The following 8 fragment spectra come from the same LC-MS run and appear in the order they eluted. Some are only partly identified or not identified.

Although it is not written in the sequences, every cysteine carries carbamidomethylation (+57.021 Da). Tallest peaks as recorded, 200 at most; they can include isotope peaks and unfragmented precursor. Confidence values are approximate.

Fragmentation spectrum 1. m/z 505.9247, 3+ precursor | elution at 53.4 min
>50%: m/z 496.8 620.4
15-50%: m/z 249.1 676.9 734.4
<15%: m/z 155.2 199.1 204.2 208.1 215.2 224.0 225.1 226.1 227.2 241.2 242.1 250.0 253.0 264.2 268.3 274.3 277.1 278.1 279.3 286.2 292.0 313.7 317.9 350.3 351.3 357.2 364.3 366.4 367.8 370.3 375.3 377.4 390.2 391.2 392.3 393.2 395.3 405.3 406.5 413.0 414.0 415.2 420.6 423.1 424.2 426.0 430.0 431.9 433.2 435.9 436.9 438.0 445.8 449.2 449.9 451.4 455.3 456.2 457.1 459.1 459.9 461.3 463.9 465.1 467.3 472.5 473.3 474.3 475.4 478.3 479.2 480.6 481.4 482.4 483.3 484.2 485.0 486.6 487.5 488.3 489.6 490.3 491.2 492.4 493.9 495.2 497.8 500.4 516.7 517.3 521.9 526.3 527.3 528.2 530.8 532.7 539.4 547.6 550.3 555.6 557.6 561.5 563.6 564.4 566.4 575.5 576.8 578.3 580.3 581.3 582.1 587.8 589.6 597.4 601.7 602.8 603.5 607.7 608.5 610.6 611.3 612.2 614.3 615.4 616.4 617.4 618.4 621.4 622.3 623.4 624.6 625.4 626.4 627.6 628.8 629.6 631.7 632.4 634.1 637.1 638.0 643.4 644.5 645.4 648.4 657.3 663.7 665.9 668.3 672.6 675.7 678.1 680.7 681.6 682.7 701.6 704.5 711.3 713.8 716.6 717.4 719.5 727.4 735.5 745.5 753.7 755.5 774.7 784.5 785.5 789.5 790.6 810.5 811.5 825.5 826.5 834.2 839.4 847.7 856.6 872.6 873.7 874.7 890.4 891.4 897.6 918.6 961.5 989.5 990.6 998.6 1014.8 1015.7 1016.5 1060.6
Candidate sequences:
1) YLSHPEYVAVDSK[Label:13C(6)15N(2)] [99%]
Elemental formula: C63[13C]6H102N14[15N]2O22
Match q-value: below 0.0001
Matched peaks:
ion	m/z
y2-NH3+	225.1
y2+	242.1
a2+	249.1
b2+	277.1
y4+	456.2
y4+ M+1	457.1
b4-H2O+	483.3
b8++	495.2
y5+	527.3
y5+ M+1	528.2
b9++	530.8
y11++	620.4
y6+	626.4
y6+ M+1	627.6
b11++	638.0
y12++	676.9
y7+	789.5
y7+ M+1	790.6
b7+	890.4
b7+ M+1	891.4
b8+	989.5
b8+ M+1	990.6
y9+	1015.7
y9+ M+1	1016.5

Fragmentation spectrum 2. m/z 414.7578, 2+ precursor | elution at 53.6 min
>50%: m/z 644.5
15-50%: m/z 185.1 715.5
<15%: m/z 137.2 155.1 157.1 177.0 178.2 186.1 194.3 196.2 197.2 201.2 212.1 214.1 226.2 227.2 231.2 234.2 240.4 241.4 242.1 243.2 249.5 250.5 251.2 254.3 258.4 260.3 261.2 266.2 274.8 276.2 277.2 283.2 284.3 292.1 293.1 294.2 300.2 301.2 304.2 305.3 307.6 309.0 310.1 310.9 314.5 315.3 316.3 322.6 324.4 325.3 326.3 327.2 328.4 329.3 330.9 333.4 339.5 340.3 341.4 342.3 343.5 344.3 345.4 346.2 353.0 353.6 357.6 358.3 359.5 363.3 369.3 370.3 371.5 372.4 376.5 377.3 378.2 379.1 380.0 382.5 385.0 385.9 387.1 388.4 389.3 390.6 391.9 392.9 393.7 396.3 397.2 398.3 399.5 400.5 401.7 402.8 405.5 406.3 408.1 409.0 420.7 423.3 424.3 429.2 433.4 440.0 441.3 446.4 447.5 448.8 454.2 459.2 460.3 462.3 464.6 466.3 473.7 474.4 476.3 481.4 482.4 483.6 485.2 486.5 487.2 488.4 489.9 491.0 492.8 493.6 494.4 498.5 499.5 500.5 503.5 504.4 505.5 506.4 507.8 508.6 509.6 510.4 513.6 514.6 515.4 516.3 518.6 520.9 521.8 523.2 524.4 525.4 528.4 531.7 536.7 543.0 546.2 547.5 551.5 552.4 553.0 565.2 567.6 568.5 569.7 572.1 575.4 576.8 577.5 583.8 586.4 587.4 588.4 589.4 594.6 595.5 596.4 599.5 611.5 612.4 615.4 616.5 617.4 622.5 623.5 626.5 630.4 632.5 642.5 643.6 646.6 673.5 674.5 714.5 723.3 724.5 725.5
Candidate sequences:
1) LAVR[Label:13C(6)15N(4)]HGR[Label:13C(6)15N(4)] [75%]
Matched peaks:
ion	m/z
a2+	157.1
y1+ or b2+	185.1
precursor-H2O++	405.5
b5+	587.4
b5+ M+1	588.4
y5+	644.5
y6+	715.5

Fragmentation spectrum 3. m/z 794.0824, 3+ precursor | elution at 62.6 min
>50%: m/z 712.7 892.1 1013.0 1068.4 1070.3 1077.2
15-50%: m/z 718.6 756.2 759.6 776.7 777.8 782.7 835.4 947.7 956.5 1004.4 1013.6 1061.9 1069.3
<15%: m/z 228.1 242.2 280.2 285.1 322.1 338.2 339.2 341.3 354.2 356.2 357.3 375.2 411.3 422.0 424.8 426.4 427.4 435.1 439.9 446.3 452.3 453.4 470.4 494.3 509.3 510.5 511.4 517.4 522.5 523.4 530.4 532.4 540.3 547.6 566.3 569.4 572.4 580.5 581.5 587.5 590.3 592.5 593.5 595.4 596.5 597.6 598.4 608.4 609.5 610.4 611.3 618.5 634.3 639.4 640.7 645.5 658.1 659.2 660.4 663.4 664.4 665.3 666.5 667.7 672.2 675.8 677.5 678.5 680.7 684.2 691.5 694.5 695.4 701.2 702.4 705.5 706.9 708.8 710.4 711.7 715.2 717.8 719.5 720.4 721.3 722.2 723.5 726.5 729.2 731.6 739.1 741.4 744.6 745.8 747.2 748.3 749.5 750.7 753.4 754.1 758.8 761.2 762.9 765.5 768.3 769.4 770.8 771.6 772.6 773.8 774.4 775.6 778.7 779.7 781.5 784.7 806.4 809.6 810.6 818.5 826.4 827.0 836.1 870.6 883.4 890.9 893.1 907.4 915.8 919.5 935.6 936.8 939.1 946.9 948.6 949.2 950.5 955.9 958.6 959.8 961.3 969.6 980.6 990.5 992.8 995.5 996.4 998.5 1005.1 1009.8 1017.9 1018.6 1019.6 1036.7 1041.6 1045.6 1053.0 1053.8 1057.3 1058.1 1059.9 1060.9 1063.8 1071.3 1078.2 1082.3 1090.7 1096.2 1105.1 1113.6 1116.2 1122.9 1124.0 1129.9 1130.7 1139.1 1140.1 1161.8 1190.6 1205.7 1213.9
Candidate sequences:
1) NLQNQIDNLK[Label:13C(6)15N(2)]QQEQNK[Label:13C(6)15N(2)]ADSK[Label:13C(6)15N(2)] [99%]
Elemental formula: C78[13C]18H162N26[15N]6O37
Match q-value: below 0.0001
Matched peaks:
ion	m/z
y2+	242.2
b3+	356.2
b5+	598.4
y6+	678.5
y18+++	718.6
y19+++	756.2
y7+	806.4
b7+	826.4
y14++	835.4
y15++	892.1
y8+	935.6
y16++	955.9
y17++ or b17++	1013.0
b18++	1070.3
y18++	1077.2

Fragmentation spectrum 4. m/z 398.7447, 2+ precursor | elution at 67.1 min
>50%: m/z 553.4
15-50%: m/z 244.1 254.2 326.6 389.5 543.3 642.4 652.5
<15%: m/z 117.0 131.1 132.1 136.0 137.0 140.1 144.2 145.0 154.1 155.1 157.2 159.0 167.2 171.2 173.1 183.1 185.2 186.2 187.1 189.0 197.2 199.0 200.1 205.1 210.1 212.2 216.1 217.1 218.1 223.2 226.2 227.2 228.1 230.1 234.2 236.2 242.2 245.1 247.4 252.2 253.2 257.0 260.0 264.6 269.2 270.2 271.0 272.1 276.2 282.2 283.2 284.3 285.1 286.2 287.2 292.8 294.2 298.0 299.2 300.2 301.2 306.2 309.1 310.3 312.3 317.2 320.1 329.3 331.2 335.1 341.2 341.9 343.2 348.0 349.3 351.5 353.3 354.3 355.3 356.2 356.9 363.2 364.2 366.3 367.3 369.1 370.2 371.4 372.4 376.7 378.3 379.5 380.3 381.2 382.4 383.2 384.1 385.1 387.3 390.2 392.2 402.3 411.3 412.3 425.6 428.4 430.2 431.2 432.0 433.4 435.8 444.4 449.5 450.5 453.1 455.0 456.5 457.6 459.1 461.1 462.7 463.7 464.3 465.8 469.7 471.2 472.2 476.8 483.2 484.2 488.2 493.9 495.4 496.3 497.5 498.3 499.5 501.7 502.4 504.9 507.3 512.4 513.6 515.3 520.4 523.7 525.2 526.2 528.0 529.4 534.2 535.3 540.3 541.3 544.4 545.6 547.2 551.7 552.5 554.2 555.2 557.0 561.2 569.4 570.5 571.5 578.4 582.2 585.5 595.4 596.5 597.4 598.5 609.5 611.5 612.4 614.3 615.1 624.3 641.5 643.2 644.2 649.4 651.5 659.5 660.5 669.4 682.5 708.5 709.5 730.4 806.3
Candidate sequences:
1) SGVWLVK[Label:13C(6)15N(2)] [99%]
Elemental formula: C32[13C]6H61N7[15N]2O9
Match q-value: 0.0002
Matched peaks:
ion	m/z
b2+	145.0
y1+	155.1
a3+	216.1
b3+	244.1
y2+	254.2
y5++	326.6
y3+	367.3
b4+	430.2
b4+ M+1	431.2
a5+	515.3
b5-H2O+	525.2
b5-H2O+ M+1	526.2
b5+	543.3
b5+ M+1	544.4
y4+	553.4
b6-H2O+	624.3
b6+	642.4
b6+ M+1	643.2
y5+	652.5
y6+	709.5

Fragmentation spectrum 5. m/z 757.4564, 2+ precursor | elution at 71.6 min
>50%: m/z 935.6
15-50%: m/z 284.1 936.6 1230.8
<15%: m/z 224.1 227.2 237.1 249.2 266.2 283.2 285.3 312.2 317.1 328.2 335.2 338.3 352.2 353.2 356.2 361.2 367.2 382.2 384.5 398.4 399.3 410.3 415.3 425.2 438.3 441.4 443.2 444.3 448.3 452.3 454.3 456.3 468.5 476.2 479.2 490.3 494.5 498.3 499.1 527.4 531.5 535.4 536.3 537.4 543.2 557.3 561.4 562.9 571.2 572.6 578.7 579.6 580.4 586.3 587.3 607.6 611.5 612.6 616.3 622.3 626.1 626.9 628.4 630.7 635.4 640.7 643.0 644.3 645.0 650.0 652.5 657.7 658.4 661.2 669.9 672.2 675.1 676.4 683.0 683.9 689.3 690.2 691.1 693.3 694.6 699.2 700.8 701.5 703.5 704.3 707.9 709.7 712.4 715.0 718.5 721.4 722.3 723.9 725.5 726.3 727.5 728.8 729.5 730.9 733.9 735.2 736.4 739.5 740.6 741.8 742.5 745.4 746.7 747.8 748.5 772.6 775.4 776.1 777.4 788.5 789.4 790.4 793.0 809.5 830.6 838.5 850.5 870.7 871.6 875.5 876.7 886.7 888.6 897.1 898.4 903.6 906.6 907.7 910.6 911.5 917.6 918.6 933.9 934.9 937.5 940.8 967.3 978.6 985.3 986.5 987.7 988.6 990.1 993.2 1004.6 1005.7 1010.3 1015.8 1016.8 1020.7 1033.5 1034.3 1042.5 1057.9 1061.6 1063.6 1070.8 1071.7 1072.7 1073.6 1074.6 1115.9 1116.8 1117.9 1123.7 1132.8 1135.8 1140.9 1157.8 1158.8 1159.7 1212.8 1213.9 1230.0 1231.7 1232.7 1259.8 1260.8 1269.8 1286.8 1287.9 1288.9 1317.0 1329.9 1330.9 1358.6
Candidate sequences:
1) LLESK[Label:13C(6)15N(2)]PVQIVDVR[Label:13C(6)15N(4)] [99%]
Elemental formula: C55[13C]12H118N12[15N]6O20
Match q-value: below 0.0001
Matched peaks:
ion	m/z
y2+	284.1
b4+	443.2
b4+ M+1	444.3
b5-H2O+	561.4
y10++ or b5+	579.6
y11-H2O++	635.4
y6+	739.5
y6+ M+1	740.6
precursor-H2O++	748.5
y7+	838.5
a8+	875.5
y8+	935.6
y8+ M+1	936.6
y9+	1071.7
y9+ M+1	1072.7
y10+	1158.8
y10+ M+1	1159.7
b11+	1230.8
b11+ M+1	1231.7
y11+	1287.9
y11+ M+1	1288.9

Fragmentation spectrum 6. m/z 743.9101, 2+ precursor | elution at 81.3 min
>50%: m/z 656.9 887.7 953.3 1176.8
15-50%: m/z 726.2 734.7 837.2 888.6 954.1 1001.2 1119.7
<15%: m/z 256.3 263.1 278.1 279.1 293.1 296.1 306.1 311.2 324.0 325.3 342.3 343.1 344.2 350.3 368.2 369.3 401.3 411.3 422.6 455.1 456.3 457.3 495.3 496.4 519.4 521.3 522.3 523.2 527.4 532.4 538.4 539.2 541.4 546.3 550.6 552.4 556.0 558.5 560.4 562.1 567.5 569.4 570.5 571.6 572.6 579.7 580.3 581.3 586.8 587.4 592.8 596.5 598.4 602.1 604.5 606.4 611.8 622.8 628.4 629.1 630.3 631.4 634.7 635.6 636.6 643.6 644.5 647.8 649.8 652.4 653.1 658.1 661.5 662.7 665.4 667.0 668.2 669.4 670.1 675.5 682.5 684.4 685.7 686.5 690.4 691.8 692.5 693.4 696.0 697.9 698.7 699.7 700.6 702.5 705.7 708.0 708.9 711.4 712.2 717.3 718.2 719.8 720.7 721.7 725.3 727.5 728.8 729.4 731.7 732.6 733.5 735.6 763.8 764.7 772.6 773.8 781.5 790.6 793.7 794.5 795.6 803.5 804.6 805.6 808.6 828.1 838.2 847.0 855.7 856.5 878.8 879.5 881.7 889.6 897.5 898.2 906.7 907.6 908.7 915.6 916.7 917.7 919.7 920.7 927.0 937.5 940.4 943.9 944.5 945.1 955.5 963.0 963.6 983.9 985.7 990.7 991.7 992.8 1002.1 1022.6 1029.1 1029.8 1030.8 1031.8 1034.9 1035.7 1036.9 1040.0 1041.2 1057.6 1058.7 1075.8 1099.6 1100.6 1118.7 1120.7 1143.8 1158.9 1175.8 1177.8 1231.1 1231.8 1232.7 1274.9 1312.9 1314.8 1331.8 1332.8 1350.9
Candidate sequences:
1) SSK[Label:13C(6)15N(2)]GPDLYVYLTK[Label:13C(6)15N(2)] [99%]
Elemental formula: C56[13C]12H107N11[15N]4O21
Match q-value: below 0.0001
Matched peaks:
ion	m/z
y2+	256.3
b3-H2O+	293.1
b3+	311.2
b4-H2O+	350.3
b4+	368.2
y3+	369.3
y4+	532.4
b6+	580.3
b6+ M+1	581.3
y5+	631.4
y11++	656.9
b7+	693.4
y12++	700.6
precursor-H2O++	734.7
y6+	794.5
y6+ M+1	795.6
b8+	856.5
y7+	907.6
y7+ M+1	908.7
b9-H2O+	937.5
b9+	955.5
b10+	1118.7
y9+	1119.7
y9+ M+1	1120.7
y10+	1176.8
y10+ M+1	1177.8
b11+	1231.8
b11+ M+1	1232.7
b12+	1332.8

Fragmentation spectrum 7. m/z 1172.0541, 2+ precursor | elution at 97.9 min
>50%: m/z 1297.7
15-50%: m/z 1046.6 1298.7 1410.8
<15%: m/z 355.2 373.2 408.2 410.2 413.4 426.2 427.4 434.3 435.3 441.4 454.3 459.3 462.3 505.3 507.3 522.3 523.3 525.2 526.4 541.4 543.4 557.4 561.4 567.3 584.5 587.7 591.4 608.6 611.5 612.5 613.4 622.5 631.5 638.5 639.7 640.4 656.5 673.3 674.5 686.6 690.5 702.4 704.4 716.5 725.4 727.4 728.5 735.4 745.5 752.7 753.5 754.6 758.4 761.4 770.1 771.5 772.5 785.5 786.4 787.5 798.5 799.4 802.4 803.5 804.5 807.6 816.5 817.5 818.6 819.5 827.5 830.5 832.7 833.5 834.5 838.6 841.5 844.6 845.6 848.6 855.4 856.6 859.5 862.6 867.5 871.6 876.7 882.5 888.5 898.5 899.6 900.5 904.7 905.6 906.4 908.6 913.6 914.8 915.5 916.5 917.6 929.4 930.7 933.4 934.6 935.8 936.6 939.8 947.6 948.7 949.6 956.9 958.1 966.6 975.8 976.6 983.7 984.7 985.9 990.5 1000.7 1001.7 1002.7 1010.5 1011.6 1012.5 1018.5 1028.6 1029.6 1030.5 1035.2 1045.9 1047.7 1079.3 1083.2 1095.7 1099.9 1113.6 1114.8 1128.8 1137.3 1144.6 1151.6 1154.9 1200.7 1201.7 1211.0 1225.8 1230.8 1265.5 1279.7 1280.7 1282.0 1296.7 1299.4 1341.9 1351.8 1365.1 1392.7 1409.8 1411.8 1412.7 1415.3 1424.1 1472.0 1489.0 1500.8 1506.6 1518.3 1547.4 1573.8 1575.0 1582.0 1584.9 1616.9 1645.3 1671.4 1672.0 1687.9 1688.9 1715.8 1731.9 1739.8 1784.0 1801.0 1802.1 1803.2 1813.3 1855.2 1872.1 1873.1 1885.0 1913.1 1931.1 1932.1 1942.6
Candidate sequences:
1) EGADVAINYLPSEEQDAQEVR[Label:13C(6)15N(4)] [99%]
Elemental formula: C92[13C]6H153N23[15N]4O39
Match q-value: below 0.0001
Matched peaks:
ion	m/z
b6-H2O+	525.2
b6-H2O+ M+1	526.4
y5+	612.5
y5+ M+1	613.4
b7-H2O+	638.5
b8-NH3+	753.5
b8-NH3+ M+1	754.6
b9-H2O+	915.5
b9+	933.4
b9+ M+1	934.6
y8+	984.7
b10-H2O+	1028.6
b10-NH3+	1029.6
b10-NH3+ M+1	1030.5
b10+	1046.6
b10+ M+1	1047.7
y10+	1200.7
y10+ M+1	1201.7
y11-H2O+	1279.7
y11-H2O+ M+1	1280.7
y11+	1297.7
y11+ M+1	1298.7
y12+	1410.8
y12+ M+1	1411.8
y13+	1573.8
y13+ M+1	1575.0
y14+	1687.9
y14+ M+1	1688.9
y15+	1801.0
y15+ M+1	1802.1
y16+	1872.1
y16+ M+1	1873.1

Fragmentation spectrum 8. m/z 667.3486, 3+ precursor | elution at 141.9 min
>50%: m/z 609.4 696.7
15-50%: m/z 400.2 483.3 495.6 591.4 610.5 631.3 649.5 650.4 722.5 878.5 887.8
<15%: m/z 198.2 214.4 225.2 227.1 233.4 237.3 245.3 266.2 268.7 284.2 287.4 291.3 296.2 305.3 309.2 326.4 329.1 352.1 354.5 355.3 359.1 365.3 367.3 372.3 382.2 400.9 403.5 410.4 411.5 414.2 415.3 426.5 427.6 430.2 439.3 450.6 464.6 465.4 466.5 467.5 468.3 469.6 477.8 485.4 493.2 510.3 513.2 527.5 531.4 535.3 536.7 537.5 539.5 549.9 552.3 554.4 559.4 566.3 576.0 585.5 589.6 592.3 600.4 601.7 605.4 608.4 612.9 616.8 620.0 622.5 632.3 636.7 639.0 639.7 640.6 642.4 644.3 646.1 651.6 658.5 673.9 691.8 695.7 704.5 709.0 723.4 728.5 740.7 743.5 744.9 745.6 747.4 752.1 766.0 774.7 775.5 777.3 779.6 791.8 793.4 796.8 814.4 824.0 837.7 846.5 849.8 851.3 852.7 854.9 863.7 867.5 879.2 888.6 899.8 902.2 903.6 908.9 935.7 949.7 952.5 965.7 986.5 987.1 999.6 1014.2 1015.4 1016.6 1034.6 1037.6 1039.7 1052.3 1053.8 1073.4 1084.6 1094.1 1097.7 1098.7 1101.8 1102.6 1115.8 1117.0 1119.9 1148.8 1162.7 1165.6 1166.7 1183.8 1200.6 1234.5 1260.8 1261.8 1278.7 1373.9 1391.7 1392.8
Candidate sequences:
1) ILELMEAVDTYIPTPER[Label:13C(6)15N(4)] [99%]
Elemental formula: C83[13C]6H144N16[15N]4O29S
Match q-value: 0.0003
Matched peaks:
ion	m/z
y5++	305.3
b5+	600.4
y5+	609.4
y5+ M+1	610.5
b11-H2O++ or b11-NH3++	631.3
b12++	696.7
y6+	722.5
y6+ M+1	723.4
y14-NH3++ or y14-H2O++	814.4
y15-H2O++	878.5
y15++	887.8
b16++	908.9
y8+	986.5
b11-H2O+	1260.8
b11-H2O+ M+1	1261.8
b11+	1278.7
b12+	1391.7
b12+ M+1	1392.8

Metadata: In terms of species, the sample is from Staphylococcus aureus subsp. aureus str. Newman. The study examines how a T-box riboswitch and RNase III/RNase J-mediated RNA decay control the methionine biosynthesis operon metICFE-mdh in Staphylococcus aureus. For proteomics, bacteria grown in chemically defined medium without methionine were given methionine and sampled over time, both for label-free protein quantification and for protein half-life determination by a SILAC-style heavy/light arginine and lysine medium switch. Digestion enzyme: trypsin. Method used for fragmentation: CID. Expect fragment mass errors of up to 0.5 m/z.